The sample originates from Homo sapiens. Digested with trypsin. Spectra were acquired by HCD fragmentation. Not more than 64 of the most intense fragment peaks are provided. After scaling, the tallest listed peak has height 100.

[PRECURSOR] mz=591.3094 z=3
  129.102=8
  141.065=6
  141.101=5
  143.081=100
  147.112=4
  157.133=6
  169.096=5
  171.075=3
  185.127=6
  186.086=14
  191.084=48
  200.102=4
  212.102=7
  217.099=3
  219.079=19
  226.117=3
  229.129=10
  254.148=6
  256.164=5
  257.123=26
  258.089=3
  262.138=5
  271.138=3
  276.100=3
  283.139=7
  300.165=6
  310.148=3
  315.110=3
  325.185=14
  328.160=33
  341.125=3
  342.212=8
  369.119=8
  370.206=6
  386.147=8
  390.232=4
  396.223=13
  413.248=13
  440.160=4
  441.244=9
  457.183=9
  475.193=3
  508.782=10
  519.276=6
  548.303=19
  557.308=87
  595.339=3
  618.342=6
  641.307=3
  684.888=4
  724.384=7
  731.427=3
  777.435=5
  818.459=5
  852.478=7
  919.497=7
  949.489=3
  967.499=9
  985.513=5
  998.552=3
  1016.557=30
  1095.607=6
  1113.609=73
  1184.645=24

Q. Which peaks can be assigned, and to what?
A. {"y(1)": 147.112, "y(2)": 262.138, "y(3)": 390.232, "y(4)": 519.276, "y(5)": 618.342, "y(6)": 731.427, "y(7)": 818.459, "y(8)": 919.497, "y(9)": 1016.557, "y(9) 2+": 508.782, "y(10)": 1113.609, "y(10) 2+": 557.308, "y(11)": 1184.645, "y(13) 2+": 684.888, "b(2)": 219.079, "b(3)": 276.100, "b(6)": 475.193, "y(1)-H2O": 129.102, "y(9)-H2O": 998.552, "y(10)-H2O": 1095.607, "y(10)-H2O 2+": 548.303, "b(3)-H2O": 258.089, "b(4)-H2O": 315.110, "b(5)-H2O": 386.147, "b(6)-H2O": 457.183, "b(8)-H2O": 641.307, "a(2)": 191.084, "AP-CO internal": 141.101, "AA internal": 143.081, "AI-CO internal": 157.133, "AP internal": 169.096, "AI internal": 185.127, "GGA internal": 186.086, "GAA internal": 200.102, "AAI internal": 256.164, "GGAA internal": 257.123, "PPTSLV internal": 595.339}

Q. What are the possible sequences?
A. {"SMGGAAIAPPTSLVEKDK": "99%"}

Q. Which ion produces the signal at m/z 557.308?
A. Ion: y(10) 2+. m/z: 557.308. Corresponds to the last 10 residues (PPTSLVEKDK), charge 2+.

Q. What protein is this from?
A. Splicing factor 45 (RBM17, Q96I25), residues 169 to 186.